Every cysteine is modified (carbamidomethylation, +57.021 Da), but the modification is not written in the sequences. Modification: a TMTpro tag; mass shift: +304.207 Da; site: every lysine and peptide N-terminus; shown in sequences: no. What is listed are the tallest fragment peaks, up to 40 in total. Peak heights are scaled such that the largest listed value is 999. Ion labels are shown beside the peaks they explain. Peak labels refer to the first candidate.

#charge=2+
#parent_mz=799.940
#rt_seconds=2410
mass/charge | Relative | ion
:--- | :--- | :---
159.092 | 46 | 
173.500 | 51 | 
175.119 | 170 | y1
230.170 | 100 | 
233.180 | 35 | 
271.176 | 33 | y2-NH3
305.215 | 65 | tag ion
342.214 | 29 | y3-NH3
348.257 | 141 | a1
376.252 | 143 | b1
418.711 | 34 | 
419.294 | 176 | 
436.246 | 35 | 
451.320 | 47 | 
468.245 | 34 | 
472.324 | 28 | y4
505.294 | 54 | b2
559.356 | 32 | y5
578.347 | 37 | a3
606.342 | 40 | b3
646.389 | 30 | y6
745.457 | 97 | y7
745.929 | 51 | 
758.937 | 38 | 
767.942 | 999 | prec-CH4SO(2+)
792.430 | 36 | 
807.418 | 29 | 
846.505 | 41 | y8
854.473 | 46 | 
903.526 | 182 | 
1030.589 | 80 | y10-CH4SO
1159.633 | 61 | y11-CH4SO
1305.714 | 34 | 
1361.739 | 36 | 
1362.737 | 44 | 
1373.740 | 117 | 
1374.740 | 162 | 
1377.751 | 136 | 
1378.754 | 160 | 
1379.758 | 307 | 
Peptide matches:
- AETM[Oxidation]TVSSLAIR (secure)
PTMs: oxidation on M4
Calculated mass: 1597.8670 Da
Share of listed intensity explained: 52%
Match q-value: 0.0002
Species: Rattus norvegicus
Measured neutral mass: 1597.865 Da

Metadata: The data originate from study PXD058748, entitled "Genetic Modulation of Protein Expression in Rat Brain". The material is from Rattus norvegicus. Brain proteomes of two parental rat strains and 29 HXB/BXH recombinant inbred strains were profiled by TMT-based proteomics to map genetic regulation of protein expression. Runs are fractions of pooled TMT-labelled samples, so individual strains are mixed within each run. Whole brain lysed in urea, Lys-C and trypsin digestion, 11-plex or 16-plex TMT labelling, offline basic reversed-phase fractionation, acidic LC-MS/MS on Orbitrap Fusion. Recorded for this sample: material: whole brain. The protein sample was treated with trypsin for digestion. Data were collected with HCD fragmentation on Orbitrap Fusion.